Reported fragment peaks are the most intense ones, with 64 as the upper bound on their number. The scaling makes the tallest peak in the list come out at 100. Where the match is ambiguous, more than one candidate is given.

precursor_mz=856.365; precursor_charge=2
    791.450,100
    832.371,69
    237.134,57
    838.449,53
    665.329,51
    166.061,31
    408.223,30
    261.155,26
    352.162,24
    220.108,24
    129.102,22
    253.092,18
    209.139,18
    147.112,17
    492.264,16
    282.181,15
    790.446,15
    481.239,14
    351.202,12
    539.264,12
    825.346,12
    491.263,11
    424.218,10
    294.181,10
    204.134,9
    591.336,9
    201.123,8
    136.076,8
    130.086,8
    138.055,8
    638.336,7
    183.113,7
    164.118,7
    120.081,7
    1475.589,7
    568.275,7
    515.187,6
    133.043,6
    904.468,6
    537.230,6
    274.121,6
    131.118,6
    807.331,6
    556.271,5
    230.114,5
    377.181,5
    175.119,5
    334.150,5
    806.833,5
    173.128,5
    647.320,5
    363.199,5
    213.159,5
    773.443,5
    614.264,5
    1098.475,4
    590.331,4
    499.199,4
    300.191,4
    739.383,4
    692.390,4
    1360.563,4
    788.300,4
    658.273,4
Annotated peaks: y1 147.112 | y2 204.134 | y3 261.155 | y4 424.218 | y5 481.239 | y6 568.275 | y7 665.329 | y10 1098.475 | y12 1360.563 | y13 1475.589 | y14++ 806.833 | b2 237.134 | b3 352.162 | y1-H2O 129.102 | y1-NH3 130.086 | y7-H2O 647.320 | b3-H2O 334.150 | a2 209.139 | int. HDFD 515.187 | imm(F) 120.081 | imm(C(cam)) 133.043 | imm(Y) 136.076 | y14++ isotope 807.331
Candidates: {"VHDFDC[+57.0215]LC[+57.0215]PSGYGGK": "high"}
PTMs: carbamidomethylation on C6 and carbamidomethylation on C8; Monoisotopic mass: 1710.7130 Da; Matched intensity: 36%; Bond coverage: 11 of 14; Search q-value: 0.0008; Protein's organism: Homo sapiens; Neutral mass: 1710.715 Da; Order not fixed by the main ion series: F4-D5, C6-C8

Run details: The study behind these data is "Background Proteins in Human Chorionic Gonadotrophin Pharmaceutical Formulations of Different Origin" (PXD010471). The analysed material came from Homo sapiens. Digestion enzyme: trypsin. The peptide ions were fragmented by HCD; the mass spectrometer was Q Exactive.